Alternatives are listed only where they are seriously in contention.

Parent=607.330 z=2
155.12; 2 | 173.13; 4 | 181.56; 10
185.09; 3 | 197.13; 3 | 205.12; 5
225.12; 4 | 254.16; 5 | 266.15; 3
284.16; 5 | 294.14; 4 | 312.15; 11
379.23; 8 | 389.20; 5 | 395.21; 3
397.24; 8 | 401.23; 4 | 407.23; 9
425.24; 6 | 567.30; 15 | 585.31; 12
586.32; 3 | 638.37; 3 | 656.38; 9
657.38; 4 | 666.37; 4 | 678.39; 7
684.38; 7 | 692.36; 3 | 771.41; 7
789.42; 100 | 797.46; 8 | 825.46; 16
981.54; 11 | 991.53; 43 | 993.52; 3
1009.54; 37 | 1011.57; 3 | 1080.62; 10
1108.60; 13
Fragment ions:
205.12 → y2 +VS
389.20 → y4 +PS
692.36 → y6 +RF
789.42 → y7 +P
395.21 → y7^2+
225.12 → b2 +[-17.0265]-QL
312.15 → b3 +S
425.24 → b4 +L
678.39 → b6 +PR
825.46 → b7 +F
1009.54 → b9 +PS
1108.60 → b10 +V
771.41 → y7-H2O
294.14 → b3-H2O
407.23 → b4-H2O
991.53 → b9-H2O
197.13 → a2
284.16 → a3
397.24 → a4
797.46 → a7
981.54 → a9
1080.62 → a10
254.16 → int(PR)
401.23 → int(PRF)
585.31 → int(PRFPS)
684.38 → int(PRFPSV)
Proposed sequence: [-17.0265]-QLSLPRFPSVS (prob. 99%)
Mods: cyclisation to pyroglutamate on the N-terminus
Explained intensity: 82%
Cleavages seen: 8 of 10
Protein match: Proline-rich protein 4 (PRR4, Q16378)
Neutral mass: 1212.645 Da

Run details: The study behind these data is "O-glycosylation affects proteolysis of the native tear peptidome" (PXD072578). This one is from Homo sapiens. Sample details: material: tear fluid; extract: endogenous peptides (10 kDa filtrate). Digestion: none; peptides measured without protease treatment. Spectra were acquired by HCD fragmentation; the instrument was Orbitrap Eclipse.